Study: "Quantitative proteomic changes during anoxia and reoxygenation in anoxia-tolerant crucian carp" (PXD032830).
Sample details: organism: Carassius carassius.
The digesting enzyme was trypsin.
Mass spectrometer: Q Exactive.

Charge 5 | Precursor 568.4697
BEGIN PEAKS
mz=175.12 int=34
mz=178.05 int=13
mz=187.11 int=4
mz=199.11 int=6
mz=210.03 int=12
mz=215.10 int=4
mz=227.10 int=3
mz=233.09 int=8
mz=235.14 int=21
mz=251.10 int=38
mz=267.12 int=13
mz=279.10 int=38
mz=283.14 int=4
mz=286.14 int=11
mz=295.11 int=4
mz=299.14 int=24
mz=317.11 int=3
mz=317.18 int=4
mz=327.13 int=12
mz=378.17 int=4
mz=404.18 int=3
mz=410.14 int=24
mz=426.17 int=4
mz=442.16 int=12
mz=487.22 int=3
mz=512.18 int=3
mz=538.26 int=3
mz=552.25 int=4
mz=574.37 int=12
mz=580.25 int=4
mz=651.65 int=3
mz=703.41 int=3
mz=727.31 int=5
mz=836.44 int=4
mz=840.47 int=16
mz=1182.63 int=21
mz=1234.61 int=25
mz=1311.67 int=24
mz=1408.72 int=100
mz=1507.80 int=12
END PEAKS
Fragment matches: 175.12 is y(1)+ +R, 574.37 is y(5)+, 703.41 is y(6)+ +E, 235.14 is y(6)+++, 840.47 is y(7)+ +H, 1182.63 is y(10)+ +GER, 1311.67 is y(11)+ +E, 1408.72 is y(12)+ +P, 1507.80 is y(13)+ +V, 295.11 is b(2)+ +MY, 410.14 is b(3)+ +D, 580.25 is b(5)+ +VA, 727.31 is b(6)+ +F, 267.12 is a(2)+, 552.25 is a(5)+, 187.11 is int(DV-CO), 199.11 is int(PE-CO), 215.10 is int(DV), 227.10 is int(PE), 251.10 is int(YD-CO), 279.10 is int(YD), 286.14 is int(DVA), 299.14 is int(YY-CO), 327.13 is int(YY), 378.17 is int(YDV), 426.17 is int(FYD), 442.16 is int(YDY)
Best match: MYDVAFYDYYVPEGERHESALKR
Est. probability: 99%
Mods: none
Formula: C129H184N32O39S
Precursor error: +0.1 ppm
Matched intensity: 84%
Cleavages seen: 12 of 22
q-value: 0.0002
Residues whose order the peaks leave open: M1-Y2, V4-A5, Y7-Y10, G14-R16, S19-K22